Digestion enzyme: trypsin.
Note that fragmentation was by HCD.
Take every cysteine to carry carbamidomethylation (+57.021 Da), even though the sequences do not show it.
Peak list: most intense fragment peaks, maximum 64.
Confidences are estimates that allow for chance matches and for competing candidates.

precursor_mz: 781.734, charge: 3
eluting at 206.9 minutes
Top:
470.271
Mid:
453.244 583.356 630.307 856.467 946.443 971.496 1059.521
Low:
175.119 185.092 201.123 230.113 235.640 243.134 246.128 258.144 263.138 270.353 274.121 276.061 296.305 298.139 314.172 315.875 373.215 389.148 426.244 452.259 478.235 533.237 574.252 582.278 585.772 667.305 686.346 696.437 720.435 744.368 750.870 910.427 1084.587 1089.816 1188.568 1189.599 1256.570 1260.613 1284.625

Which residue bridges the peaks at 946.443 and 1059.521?
The gap amounts to 113.078; the matching residue is leucine or isoleucine (L/I) at residue mass 113.084.

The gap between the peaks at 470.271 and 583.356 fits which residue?
A residue mass of 113.084, that of leucine or isoleucine (L/I), matches the observed gap of 113.085.

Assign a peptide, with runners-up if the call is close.
KDGN(deam)ASGTTLLEALDCILPPTR
ID confidence: high, 99%
Alternative assignments: none found

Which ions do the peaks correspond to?
175.119	y1
373.215	y3
470.271	y4
235.640	y4²⁺
583.356	y5
696.437	y6
856.467	y7
971.496	y8
1084.587	y9
574.252	b6
946.443	b10
1059.521	b11
1188.568	b12
630.307	b13²⁺
744.368	b15²⁺
452.259	y4-H2O
453.244	y4-NH3
243.134	int LE
246.128	int CI-CO
274.121	int CI
314.172	int LEA
389.148	int LDC

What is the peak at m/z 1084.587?
m/z 1084.587 is labelled y9, which refers to the last 9 residues (LDCILPPTR), charge 1+.

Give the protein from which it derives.
Elongation factor 1-alpha 1 (EEF1A1, P68104), residues 219 to 240; it is shared, with other genes numbering 1.